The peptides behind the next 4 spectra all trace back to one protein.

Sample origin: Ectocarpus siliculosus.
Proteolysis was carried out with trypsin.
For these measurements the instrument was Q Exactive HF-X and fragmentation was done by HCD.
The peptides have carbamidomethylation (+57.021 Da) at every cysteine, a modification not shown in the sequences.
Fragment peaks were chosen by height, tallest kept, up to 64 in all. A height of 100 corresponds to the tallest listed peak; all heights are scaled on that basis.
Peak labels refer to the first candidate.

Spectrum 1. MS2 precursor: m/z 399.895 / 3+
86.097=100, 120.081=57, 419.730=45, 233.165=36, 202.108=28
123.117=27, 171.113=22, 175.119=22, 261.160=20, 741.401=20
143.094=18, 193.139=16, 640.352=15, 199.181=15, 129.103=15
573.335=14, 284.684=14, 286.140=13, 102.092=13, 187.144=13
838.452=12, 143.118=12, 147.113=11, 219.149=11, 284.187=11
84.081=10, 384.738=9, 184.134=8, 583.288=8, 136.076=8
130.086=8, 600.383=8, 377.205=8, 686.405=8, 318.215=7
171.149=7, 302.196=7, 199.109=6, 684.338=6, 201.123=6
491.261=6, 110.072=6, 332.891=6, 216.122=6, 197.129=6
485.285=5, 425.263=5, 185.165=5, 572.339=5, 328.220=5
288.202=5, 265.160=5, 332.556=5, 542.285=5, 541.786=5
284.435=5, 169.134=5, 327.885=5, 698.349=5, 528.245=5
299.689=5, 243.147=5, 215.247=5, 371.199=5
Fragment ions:
175.12  y1
288.20  y2
425.26  y3
640.35  y5
741.40  y6
838.45  y7
419.73  y7²⁺
261.16  b2
243.15  b2-H2O
233.17  a2
169.13  int(VP-CO)
171.11  int(PT-CO)
197.13  int(VP)
199.11  int(PT)
86.10  imm L/I
110.07  imm H
120.08  imm F
Possible peptides:
1. LFVPTNTHIR (prob. 0.99)

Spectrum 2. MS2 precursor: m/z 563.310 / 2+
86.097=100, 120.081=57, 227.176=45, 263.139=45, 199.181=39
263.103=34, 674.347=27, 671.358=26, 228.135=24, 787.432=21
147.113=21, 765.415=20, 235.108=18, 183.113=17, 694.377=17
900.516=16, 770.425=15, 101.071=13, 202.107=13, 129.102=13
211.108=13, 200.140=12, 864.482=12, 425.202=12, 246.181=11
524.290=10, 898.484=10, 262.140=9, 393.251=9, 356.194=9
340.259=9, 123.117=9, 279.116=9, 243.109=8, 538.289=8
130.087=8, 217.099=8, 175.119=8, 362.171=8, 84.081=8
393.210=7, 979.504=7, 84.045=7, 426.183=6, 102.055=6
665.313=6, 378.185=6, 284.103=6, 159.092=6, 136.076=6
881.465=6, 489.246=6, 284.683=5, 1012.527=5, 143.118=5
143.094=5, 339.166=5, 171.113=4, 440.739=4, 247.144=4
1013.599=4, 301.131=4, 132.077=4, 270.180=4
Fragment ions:
147.11  y1
246.18  y2
393.25  y3
524.29  y4
671.36  y5
770.43  y6
898.48  y7
1012.53  y8
228.14  b2
356.19  b3
979.50  b8
129.10  y1-H2O
130.09  y1-NH3
881.47  y7-NH3
211.11  b2-NH3
339.17  b3-NH3
200.14  a2
378.19  int(VFM)
426.18  int(FMF)
489.25  int(NQVF)
84.05  imm Q-NH3
84.08  imm K-NH3
86.10  imm L/I
101.07  imm Q
120.08  imm F
Possible peptides:
1. LNQVFMFVK (prob. 0.99)
Probably co-isolated: FDVAGVLYDK, 2+, precursor 563.79. Ions: y2 262.14, b2 263.10, b3 362.17, y3 425.20, y4 538.29, y6 694.38, y7 765.42, y8 864.48

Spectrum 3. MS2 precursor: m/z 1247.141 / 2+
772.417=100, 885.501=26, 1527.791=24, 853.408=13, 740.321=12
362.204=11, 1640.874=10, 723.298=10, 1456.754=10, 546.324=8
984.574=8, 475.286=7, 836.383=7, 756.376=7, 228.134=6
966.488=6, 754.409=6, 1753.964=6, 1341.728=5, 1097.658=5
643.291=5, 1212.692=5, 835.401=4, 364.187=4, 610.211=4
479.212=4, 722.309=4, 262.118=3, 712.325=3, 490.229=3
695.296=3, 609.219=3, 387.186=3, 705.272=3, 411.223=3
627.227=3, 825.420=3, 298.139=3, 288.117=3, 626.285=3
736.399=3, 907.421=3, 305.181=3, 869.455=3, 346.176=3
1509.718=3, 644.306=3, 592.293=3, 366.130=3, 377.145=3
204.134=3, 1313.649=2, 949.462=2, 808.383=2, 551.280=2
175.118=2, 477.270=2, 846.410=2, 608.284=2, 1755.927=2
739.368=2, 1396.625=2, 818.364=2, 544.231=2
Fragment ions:
204.13  y2
305.18  y3
362.20  y4
475.29  y5
546.32  y6
772.42  y8
885.50  y9
984.57  y10
1097.66  y11
1212.69  y12
1341.73  y13
1456.75  y14
1527.79  y15
1640.87  y16
1753.96  y17
228.13  b2
490.23  b4
740.32  b6
853.41  b7
966.49  b8
1396.63  b12
1509.72  b13
754.41  y8-H2O
722.31  b6-H2O
723.30  b6-NH3
835.40  b7-H2O
836.38  b7-NH3
949.46  b8-NH3
712.33  a6
262.12  int(NF)
298.14  int(PEA)
346.18  int(SYL-H2O)
364.19  int(SYL)
366.13  int(DSY)
377.15  int(NFD)
411.22  int(IPEA)
477.27  int(SYLI)
479.21  int(DSYL)
Possible peptides:
1. INFDSYLIADEDLVIPEALGTGK (prob. 0.99)

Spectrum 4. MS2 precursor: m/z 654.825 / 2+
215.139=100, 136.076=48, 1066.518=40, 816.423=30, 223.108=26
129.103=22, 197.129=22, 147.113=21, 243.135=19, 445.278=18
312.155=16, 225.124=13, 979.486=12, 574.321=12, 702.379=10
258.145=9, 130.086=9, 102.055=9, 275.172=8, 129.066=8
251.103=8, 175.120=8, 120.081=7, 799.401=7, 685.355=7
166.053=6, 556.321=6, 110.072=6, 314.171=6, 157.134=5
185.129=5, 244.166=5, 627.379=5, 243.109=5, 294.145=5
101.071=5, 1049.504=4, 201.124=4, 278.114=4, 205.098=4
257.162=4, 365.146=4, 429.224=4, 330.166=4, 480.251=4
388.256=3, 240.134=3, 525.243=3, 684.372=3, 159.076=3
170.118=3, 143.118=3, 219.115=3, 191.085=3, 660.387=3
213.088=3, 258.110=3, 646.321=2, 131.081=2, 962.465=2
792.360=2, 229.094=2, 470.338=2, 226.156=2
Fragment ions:
147.11  y1
275.17  y2
388.26  y3
445.28  y4
574.32  y5
702.38  y6
816.42  y7
979.49  y8
1066.52  y9
243.14  b2
330.17  b3
129.10  y1-H2O
130.09  y1-NH3
257.16  y2-H2O
258.15  y2-NH3
684.37  y6-H2O
685.36  y6-NH3
799.40  y7-NH3
962.47  y8-NH3
225.12  b2-H2O
312.16  b3-H2O
102.06  a1
215.14  a2
201.12  int(IS)
223.11  int(SY-CO)
243.11  int(NQ)
251.10  int(SY)
258.11  int(QE)
278.11  int(YN)
365.15  int(SYN)
101.07  imm Q
136.08  imm Y
Possible peptides:
1. EISYNQEGLQK (prob. 0.99)

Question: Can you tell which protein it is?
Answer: cytochrome-c oxidase (cox2, A0A5K1KEN7).

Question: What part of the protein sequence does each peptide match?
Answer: EISYNQEGLQK (1083-1093), INFDSYLIADEDLVIPEALGTGK (1161-1183), LFVPTNTHIR (1197-1206), LNQVFMFVK (1234-1242).

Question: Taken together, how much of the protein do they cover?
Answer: They cover 53 of 1284 residues (4%).